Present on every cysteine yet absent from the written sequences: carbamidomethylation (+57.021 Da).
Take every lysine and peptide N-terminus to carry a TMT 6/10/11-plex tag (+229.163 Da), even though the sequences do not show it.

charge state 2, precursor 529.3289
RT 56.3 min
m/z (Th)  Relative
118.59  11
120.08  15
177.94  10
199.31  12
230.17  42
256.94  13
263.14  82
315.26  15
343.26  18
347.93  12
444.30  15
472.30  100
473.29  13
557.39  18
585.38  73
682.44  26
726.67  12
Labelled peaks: imm. F (120.08) | whole tag (230.17) | y2 (263.14) | a1 (315.26) | b1 (343.26) | a2 (444.30) | b2 (472.30) | a3 (557.39) | b3 (585.38) | b4 (682.44)
Rank 1: IEIPLPF - 0.95
Error: +1.0 ppm
Explained intensity: 83%
Bond coverage: 5 of 6
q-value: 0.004
From protein: Apolipoprotein B-100 (APOB, P04114)
Residues: 1296-1302
Organism: Homo sapiens
Precursor neutral mass: 1056.643 Da
Peptide ends: one end was not made by the enzyme
Order not fixed by the main ion series: P6-F7

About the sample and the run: This sample is of Homo sapiens origin. Experimental condition: run type: fraction series; material: synovial tissue; mixed groups: rheumatoid arthritis pools and osteoarthritis pools; extract: high pH reversed-phase peptide fraction. Proteolytic enzyme: trypsin. Instrument and fragmentation method: Q Exactive, HCD.